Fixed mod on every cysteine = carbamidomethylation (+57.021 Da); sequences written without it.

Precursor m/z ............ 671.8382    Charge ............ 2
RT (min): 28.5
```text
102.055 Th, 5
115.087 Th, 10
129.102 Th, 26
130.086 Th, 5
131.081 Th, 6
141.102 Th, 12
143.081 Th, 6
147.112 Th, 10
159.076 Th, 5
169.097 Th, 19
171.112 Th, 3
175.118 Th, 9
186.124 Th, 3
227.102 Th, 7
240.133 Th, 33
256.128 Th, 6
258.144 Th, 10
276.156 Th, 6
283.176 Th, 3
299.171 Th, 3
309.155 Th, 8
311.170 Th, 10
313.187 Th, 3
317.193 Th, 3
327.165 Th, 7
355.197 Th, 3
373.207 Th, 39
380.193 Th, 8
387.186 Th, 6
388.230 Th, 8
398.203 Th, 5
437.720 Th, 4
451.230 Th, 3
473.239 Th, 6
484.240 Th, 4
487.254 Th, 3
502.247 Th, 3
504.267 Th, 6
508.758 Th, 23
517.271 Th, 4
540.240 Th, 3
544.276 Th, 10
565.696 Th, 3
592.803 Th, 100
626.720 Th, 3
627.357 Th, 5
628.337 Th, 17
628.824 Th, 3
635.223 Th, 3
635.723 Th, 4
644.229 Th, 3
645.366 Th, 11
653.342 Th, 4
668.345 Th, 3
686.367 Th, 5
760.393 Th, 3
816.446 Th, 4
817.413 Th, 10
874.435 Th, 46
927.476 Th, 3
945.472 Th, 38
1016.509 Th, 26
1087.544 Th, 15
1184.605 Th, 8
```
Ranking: {"SAPAAAGGDKEAAAR": "99%"}
PTMs: none; Molecular formula: C54H91N19O21; From protein: Protein phosphatase 1 regulatory subunit 9B (PPP1R9B, F7G993); Position in protein: 154-168; Taxon: Macaca mulatta
Fragment matches: 592.803 [y13^2], 874.435 [y9], 945.472 [y10], 240.133 [int APA], 1016.509 [y11], 508.758 [y11^2], 169.097 [int AP], 628.337 [y6-17], 1087.544 [y12], 141.102 [int AP-28], 645.366 [y6], 115.087 [int AA-28], 258.144 [int KE], 311.170 [int APAA], 544.276 [y12^2], 817.413 [y8], 175.118 [y1], 380.193 [b5-18], 309.155 [b4-18], 388.230 [y4], 1184.605 [y13], 327.165 [b4], 256.128 [b3], 131.081 [a2], 473.239 [y10^2], 143.081 [int AA], 102.055 [immonium E], 398.203 [b5], 159.076 [b2], 627.357 [y6-18], 437.720 [y9^2], 517.271 [y5], 760.393 [y7], 451.230 [b6-18], 299.171 [a4], 317.193 [y3]

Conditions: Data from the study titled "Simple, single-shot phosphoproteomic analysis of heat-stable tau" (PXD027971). The study covers Macaca mulatta and Rattus norvegicus. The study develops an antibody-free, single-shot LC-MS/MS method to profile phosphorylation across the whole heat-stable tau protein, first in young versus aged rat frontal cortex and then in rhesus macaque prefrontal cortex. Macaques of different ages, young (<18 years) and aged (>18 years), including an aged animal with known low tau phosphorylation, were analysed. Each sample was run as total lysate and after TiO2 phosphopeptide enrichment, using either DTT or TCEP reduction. Sample details: material: dorsolateral prefrontal cortex; time: 19.5 years of age; age group: aged, low tau phosphorylation; extract: heat-stable fraction, total lysate (unenriched). The digesting enzyme was trypsin. Spectra were acquired on Q Exactive.